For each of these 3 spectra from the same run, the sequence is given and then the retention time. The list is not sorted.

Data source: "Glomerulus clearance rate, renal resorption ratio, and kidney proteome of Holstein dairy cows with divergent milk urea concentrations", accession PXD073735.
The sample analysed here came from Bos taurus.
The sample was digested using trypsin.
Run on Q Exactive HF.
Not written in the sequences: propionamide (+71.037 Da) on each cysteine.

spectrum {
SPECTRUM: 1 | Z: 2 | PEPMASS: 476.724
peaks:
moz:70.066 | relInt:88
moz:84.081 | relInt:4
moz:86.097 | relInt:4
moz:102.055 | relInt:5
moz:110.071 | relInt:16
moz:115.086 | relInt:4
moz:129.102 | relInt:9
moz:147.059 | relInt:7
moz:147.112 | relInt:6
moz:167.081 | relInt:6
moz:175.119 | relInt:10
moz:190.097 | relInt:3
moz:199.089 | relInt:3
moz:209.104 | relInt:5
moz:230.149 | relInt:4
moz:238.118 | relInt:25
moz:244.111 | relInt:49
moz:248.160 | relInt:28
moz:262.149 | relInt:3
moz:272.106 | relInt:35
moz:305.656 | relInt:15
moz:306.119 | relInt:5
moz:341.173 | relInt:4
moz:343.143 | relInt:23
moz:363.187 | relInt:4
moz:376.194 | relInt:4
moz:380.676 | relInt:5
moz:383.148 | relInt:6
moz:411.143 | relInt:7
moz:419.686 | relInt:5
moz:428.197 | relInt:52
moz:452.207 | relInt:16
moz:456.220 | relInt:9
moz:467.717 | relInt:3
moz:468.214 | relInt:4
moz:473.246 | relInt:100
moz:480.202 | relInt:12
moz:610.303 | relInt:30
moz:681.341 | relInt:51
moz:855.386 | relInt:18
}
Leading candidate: PCAHPNSR
Chance of being right: 0.99
Other candidates: nothing close
Interpreted peaks:
m/z 70.07: P immonium
m/z 110.07: H immonium
m/z 175.12: y1
m/z 209.10: int. AH
m/z 244.11: a2
m/z 262.15: y2
m/z 272.11: b2
m/z 305.66: y5^2
m/z 341.17: y6^2
m/z 343.14: b3
m/z 376.19: y3
m/z 383.15: int. CAH
m/z 419.69: y7-17^2
m/z 428.20: y7^2
m/z 452.21: a4
m/z 456.22: y4-17
m/z 467.72: precursor-18^2
m/z 468.21: precursor-17^2
m/z 473.25: y4
m/z 480.20: b4
m/z 610.30: y5
m/z 681.34: y6
m/z 855.39: y7
Retention time: 9.9 min

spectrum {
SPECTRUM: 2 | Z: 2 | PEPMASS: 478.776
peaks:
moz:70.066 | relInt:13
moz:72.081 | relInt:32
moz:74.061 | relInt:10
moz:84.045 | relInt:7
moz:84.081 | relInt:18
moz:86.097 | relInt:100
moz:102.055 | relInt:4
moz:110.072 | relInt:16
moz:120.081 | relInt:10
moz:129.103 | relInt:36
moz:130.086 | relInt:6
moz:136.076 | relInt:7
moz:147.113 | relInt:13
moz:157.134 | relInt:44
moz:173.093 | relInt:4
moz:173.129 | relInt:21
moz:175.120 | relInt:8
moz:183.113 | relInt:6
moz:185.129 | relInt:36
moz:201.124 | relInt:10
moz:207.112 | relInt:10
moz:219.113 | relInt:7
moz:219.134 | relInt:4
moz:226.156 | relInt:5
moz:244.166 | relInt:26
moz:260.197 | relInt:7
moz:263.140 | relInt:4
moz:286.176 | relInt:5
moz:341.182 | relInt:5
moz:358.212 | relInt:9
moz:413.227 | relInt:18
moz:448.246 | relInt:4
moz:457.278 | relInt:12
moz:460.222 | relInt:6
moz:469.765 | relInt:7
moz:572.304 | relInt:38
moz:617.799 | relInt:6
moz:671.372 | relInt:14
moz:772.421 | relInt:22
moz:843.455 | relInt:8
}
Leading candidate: LATVDVNPK
Chance of being right: 0.99
Other candidates: nothing close
Interpreted peaks:
m/z 70.07: P immonium
m/z 72.08: V immonium
m/z 74.06: T immonium
m/z 84.08: K-17 immonium
m/z 86.10: L/I immonium
m/z 129.10: y1-18
m/z 130.09: y1-17
m/z 147.11: y1
m/z 157.13: a2
m/z 173.09: int. AT
m/z 173.13: int. TV-28
m/z 183.11: int. TV-18
m/z 185.13: b2
m/z 201.12: int. TV
m/z 226.16: y2-18
m/z 244.17: y2
m/z 286.18: b3
m/z 341.18: y3-17
m/z 358.21: y3
m/z 413.23: y8-18^2
m/z 457.28: y4
m/z 469.77: precursor-18^2
m/z 572.30: y5
m/z 671.37: y6
m/z 772.42: y7
m/z 843.46: y8
Retention time: 29.6 min

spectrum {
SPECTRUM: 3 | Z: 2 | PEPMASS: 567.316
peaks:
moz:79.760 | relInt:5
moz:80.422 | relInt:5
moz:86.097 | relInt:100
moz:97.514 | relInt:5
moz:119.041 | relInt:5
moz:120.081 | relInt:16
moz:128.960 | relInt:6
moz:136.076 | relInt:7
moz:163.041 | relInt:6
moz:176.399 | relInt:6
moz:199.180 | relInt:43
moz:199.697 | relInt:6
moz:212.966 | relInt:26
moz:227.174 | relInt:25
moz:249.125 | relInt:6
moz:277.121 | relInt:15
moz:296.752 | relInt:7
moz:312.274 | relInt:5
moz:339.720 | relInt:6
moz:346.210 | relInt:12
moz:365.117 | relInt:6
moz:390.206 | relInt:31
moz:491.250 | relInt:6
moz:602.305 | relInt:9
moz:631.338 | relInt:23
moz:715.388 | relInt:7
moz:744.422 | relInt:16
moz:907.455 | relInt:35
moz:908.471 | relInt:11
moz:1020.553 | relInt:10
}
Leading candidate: ILM(+31.99)LGLDAAGK
Chance of being right: 0.90
Other candidates: nothing close
Interpreted peaks:
m/z 86.10: L/I immonium
m/z 199.18: a2
m/z 227.17: b2
m/z 249.13: int. LM(+31.99)-28
m/z 277.12: int. LM(+31.99)
m/z 346.21: y4
m/z 390.21: b3
m/z 631.34: y7
m/z 744.42: y8
m/z 907.46: y9
m/z 1020.55: y10
Retention time: 57.4 min